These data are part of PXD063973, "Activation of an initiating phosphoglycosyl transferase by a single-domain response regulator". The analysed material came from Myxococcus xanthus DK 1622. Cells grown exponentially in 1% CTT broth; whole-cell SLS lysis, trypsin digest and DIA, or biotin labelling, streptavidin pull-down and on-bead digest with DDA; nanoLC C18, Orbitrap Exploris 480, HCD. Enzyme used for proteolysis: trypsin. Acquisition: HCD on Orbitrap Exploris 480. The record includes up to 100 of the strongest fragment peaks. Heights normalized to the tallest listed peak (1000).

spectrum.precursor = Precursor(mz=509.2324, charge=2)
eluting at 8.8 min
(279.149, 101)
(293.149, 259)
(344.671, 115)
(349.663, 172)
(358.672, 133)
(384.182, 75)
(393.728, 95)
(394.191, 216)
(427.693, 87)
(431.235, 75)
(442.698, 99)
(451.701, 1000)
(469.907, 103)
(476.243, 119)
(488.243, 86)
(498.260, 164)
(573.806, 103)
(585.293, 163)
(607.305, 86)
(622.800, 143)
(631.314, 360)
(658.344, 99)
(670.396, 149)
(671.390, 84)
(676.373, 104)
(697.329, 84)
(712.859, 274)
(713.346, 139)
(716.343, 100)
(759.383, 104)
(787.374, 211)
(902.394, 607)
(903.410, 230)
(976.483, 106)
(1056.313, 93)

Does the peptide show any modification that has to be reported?
Modifications to report: none.

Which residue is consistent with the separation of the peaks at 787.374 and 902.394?
The gap is 115.020, which matches aspartate (D), residue mass 115.027.

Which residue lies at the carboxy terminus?
P, that is, proline.

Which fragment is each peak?
293.15	b5++
349.66	b6-H2O++
358.67	b6++
394.19	b7++
442.70	b8-H2O++
451.70	b8++
498.26	b4
585.29	b5
716.34	b6
787.37	b7
902.39	b8

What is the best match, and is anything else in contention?
1) FRGHSMADP - 95%

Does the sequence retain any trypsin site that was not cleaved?
It contains 1, located after R2.